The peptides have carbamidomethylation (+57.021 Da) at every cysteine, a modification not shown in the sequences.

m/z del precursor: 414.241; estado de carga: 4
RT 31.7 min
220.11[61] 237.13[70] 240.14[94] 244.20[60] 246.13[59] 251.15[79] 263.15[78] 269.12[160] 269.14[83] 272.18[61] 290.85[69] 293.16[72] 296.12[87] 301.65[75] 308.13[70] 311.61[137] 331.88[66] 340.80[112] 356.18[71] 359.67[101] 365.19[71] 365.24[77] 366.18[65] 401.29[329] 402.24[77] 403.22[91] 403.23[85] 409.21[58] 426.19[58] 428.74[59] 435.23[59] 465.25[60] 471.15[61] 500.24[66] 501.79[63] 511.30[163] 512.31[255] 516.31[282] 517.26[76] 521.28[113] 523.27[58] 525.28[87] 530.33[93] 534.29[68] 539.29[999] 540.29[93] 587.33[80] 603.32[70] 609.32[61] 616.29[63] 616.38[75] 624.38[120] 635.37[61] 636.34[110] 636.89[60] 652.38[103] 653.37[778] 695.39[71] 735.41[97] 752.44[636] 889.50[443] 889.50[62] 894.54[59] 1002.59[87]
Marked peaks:
269.12: b2-17
365.19: b3-18
366.18: b3-17
401.29: y3
465.25: b4-17
511.30: a5
516.31: y4
521.28: b5-18
539.29: b5
624.38: a6
635.37: y5-18
636.34: y5-17
652.38: b6
653.37: y5
735.41: y6-17
752.44: y6
889.50: y7
1002.59: y8
Match: ERPVGILHVHDLLR
Assignment confidence: 0.99
PTMs: none | Cleavages seen: 7 of 13 | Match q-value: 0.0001 | Source protein: Arabinose-5-phosphate isomerase (CCNA_02346, A0A0H3CA79)

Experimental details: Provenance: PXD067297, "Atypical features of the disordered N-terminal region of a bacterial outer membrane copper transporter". The biological source of the sample is Caulobacter vibrioides NA1000. Sample conditions: strain: NA1000; medium: PYE. The digesting enzyme was trypsin. Mass spectrometer used: timsTOF Pro.